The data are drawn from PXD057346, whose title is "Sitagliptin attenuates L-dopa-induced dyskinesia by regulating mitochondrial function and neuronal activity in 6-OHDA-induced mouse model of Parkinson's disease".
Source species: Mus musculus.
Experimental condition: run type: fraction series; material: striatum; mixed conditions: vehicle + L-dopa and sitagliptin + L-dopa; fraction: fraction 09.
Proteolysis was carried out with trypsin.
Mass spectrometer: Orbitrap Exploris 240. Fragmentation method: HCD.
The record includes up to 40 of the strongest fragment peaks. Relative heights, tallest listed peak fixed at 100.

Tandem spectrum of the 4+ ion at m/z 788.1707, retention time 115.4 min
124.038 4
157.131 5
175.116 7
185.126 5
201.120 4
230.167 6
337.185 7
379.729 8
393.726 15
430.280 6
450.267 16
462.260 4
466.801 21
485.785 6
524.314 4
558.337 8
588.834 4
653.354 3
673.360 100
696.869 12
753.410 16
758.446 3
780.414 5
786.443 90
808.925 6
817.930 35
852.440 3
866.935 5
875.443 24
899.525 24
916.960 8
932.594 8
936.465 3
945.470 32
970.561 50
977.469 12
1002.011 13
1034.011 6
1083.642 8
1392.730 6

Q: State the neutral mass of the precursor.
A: 3148.654 Da, where the mass equals 4 times (m/z − 1.00728).

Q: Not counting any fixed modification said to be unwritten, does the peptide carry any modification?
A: Yes. To be listed: a TMT 6/10/11-plex tag on the N-terminus, oxidation on M11 and a TMT 6/10/11-plex tag on K19.

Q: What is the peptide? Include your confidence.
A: [TMT6plex]-SLQDIIAILGM[Oxidation]DELSEEDK[TMT6plex]LTVSR (99%)

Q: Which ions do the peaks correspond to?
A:
int IA-CO	157.131
y1	175.116
int IA	185.126
int LS	201.120
cleaved tag	230.167
b2	430.280
y4	462.260
y6^2	466.801
y7^2	524.314
b3	558.337
y8^2	588.834
y9^2	653.354
b4	673.360
y10^2	696.869
y11^2	753.410
a5	758.446
b5	786.443
y12-H2O^2	808.925
y12^2	817.930
y13-NH3^2	866.935
y13^2	875.443
b6	899.525
y6	932.594
y15-CH4SO^2	945.470
b7	970.561
y15^2	977.469
y16-CH4SO^2	1002.011
y16^2	1034.011
b8	1083.642
y10	1392.730

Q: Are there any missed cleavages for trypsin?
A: 1 skipped, after K19.

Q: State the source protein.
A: ATP synthase F(1) complex catalytic subunit beta, mitochondrial (Atp5f1b, P56480), residues 433 to 456.

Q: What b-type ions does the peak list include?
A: b2, b3, b4, b5, b6, b7 and b8.